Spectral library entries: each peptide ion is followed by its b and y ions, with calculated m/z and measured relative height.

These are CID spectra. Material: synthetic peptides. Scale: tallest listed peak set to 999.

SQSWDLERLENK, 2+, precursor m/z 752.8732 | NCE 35
216.098 60 b_2
261.156 300 y_2
303.130 100 b_3
390.198 60 y_3
451.259 30 y_7^2+
489.209 20 b_4
501.736 30 b_8^2+
503.282 120 y_4
508.772 20 y_8^2+
601.812 220 y_9^2+
604.236 140 b_5
622.799 30 b_10^2+
645.328 500 y_10^2+
659.383 529 y_5
679.820 110 b_11^2+
709.357 100 y_11^2+
717.320 110 b_6
788.426 310 y_6
846.363 60 b_7
901.510 779 y_7
1002.464 290 b_8
1016.537 569 y_8
1115.548 260 b_9
1202.616 250 y_9
1244.591 999 b_10
1289.648 470 y_10
1358.634 300 b_11

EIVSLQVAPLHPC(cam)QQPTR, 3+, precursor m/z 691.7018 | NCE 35
243.134 50 b_2
342.202 40 b_3
373.219 10 y_3
429.234 30 b_4
443.714 30 y_7^2+
512.243 40 y_8^2+
542.318 80 b_5
568.785 20 y_9^2+
617.311 639 y_10^2+
642.869 10 b_12^2+
652.830 999 y_11^2+
670.377 120 b_6
702.364 490 y_12^2+
766.394 869 y_13^2+
769.445 130 b_7
822.936 150 y_14^2+
840.483 100 b_8
866.452 390 y_15^2+
886.420 50 y_7
915.986 230 y_16^2+
1023.479 10 y_8

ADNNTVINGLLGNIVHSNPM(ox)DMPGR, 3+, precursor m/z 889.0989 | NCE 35
329.193 20 y_3
410.178 30 y_7^2+
415.157 20 b_4
460.234 80 y_4
510.716 20 y_9^2+
516.205 40 b_5
579.245 40 y_10^2+
615.273 60 b_6
628.779 30 y_11^2+
685.321 30 y_12^2+
728.357 30 b_7
742.343 60 y_13^2+
770.853 240 y_14^2+
819.349 60 y_7
827.395 190 y_15^2+
842.400 20 b_8
866.952 50 b_17^2+
912.448 190 y_17^2+
923.974 30 b_18^2+
933.392 10 y_8
969.470 460 y_18^2+
1012.506 20 b_10
1020.424 20 y_9
1026.012 999 y_19^2+
1075.546 470 y_20^2+
1103.531 60 b_21^2+
1125.590 130 b_11
1157.483 20 y_10
1169.052 10 b_22^2+
1182.611 50 b_12
1240.113 90 y_23^2+

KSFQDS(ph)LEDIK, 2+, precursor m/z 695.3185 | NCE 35
216.134 50 b_2
260.197 979 y_2
309.179 10 y_5^2+
363.203 30 b_3
375.224 220 y_3
443.689 10 b_7^2+
450.192 20 y_7^2+
491.261 80 b_4
504.266 140 y_4
508.210 40 b_8^2+
514.221 20 y_8^2+
565.724 50 b_9^2+
587.755 30 y_9^2+
606.288 460 b_5
617.350 280 y_5
622.266 30 b_10^2+
631.271 90 y_10^2+
773.287 30 b_6
784.349 300 y_6
886.371 40 b_7
899.376 110 y_7
1015.413 250 b_8
1130.440 999 b_9
1174.503 150 y_9
1243.524 310 b_10
1261.535 250 y_10

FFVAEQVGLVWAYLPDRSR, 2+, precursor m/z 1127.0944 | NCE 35
394.213 50 b_3
418.252 450 y_3
465.250 40 b_4
533.279 10 y_4
582.301 20 y_9^2+
594.292 40 b_5
630.332 120 y_5
631.836 30 y_10^2+
688.378 50 y_11^2+
716.888 80 y_12^2+
722.351 150 b_6
743.416 60 y_6
766.423 140 y_13^2+
821.419 500 b_7
830.452 999 y_14^2+
878.441 90 b_8
894.973 90 y_15^2+
906.479 80 y_7
930.492 180 y_16^2+
977.516 150 y_8
980.026 170 y_17^2+
991.525 290 b_9
996.523 50 b_17^2+
1040.039 30 b_18^2+
1053.560 170 y_18^2+
1090.593 240 b_10
1163.596 130 y_9
1262.664 70 y_10
1276.672 130 b_11
1347.710 140 b_12
1375.748 50 y_11
1432.770 170 y_12
1510.773 90 b_13
1531.838 40 y_13
1623.857 100 b_14
1659.897 30 y_14
1720.910 10 b_15
1788.939 30 y_15
1835.937 40 b_16
1859.976 20 y_16
1992.038 70 b_17

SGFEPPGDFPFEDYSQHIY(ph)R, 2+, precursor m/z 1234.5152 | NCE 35
418.149 20 y_2
531.233 20 y_3
668.292 20 y_4
787.326 50 b_8
841.356 10 y_12^2+
883.382 20 y_6
898.869 10 y_13^2+
927.380 50 y_14^2+
934.394 90 b_9
975.907 290 y_15^2+
1024.433 999 y_16^2+
1031.447 10 b_10
1046.446 120 y_7
1088.954 10 y_17^2+
1161.472 90 y_8
1162.488 50 y_18^2+
1178.515 20 b_11
1190.999 10 y_19^2+
1290.515 10 y_9
1307.558 20 b_12
1422.585 40 b_13
1437.583 30 y_10
1534.636 130 y_11
1585.648 10 b_14
1681.705 150 y_12
1800.739 20 b_16
1853.753 10 y_14
1950.806 20 y_15

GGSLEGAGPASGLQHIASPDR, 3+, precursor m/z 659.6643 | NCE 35
315.166 30 b_4
387.199 10 y_3
398.209 30 y_7^2+
444.209 90 b_5
474.231 30 y_4
501.230 20 b_6
545.268 40 y_5
547.291 40 y_10^2+
572.267 110 b_7
590.807 30 y_11^2+
626.326 10 y_12^2+
629.289 70 b_8
674.852 380 y_13^2+
703.363 819 y_14^2+
716.863 30 b_16^2+
738.881 200 y_15^2+
752.381 10 b_17^2+
767.392 999 y_16^2+
795.411 10 y_7
797.379 10 b_10
831.913 430 y_17^2+
888.455 40 y_18^2+
901.937 20 b_20^2+

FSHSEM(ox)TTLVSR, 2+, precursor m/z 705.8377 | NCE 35
262.151 50 y_2
361.219 50 y_3
372.167 70 b_3
459.199 30 b_4
474.303 40 y_4
575.351 50 y_5
588.241 30 b_5
588.788 999 y_10^2+
632.304 120 y_11^2+
676.399 60 y_6
735.277 30 b_6
823.434 70 y_7
836.324 20 b_7
937.372 20 b_8
952.477 120 y_8
1039.509 270 y_9
1050.456 40 b_9
1149.525 70 b_10
1176.568 10 y_10
1236.557 10 b_11

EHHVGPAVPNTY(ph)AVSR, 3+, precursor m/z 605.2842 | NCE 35
414.212 80 b_8^2+
462.738 10 b_9^2+
494.218 999 y_8^2+
543.753 40 y_9^2+
570.283 10 b_11^2+
627.798 10 y_11^2+
675.286 20 y_5
728.347 20 b_7
774.372 10 y_14^2+
776.334 20 y_6
827.416 250 b_8
890.377 10 y_7
987.430 70 y_8

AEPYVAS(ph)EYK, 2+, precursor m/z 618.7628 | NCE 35
201.087 30 b_2
310.176 10 y_2
470.197 150 y_7^2+
518.723 999 y_8^2+
560.271 30 b_5
583.244 10 y_9^2+
606.217 20 y_4
631.309 10 b_6
677.254 20 y_5
776.323 10 y_6
939.386 10 y_7
1036.439 110 y_8

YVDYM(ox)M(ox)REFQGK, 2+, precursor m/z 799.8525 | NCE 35
263.139 50 b_2
332.193 70 y_3
378.166 110 b_3
382.706 20 y_6^2+
456.224 20 y_7^2+
479.261 240 y_4
496.204 30 b_7^2+
529.742 30 y_8^2+
541.229 20 b_4
608.304 90 y_5
611.273 999 y_9^2+
634.260 20 b_9^2+
668.787 460 y_10^2+
688.265 30 b_5
698.289 70 b_10^2+
718.321 120 y_11^2+
726.800 190 b_11^2+
764.405 130 y_6
911.440 90 y_7
991.401 40 b_7
1058.476 80 y_8
1120.444 190 b_8
1221.539 50 y_9
1267.512 210 b_9
1336.566 80 y_10
1395.571 240 b_10
1452.592 60 b_11

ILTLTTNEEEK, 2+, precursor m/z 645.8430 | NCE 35
227.175 180 b_2
276.155 30 y_2
328.223 150 b_3
405.198 40 y_3
441.307 70 b_4
532.759 240 y_9^2+
534.241 70 y_4
542.355 60 b_5
589.301 50 y_10^2+
749.331 340 y_6
757.445 20 b_7
850.379 709 y_7
886.488 10 b_8
963.463 270 y_8
1015.531 40 b_9
1064.511 999 y_9
1144.573 40 b_10
1177.595 30 y_10

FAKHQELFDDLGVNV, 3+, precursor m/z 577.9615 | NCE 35
232.129 100 y_2
371.188 10 b_6^2+
427.730 20 b_7^2+
501.303 170 y_5
616.330 20 y_6
672.833 60 b_11^2+
701.344 200 b_12^2+
750.878 629 b_13^2+
807.899 999 b_14^2+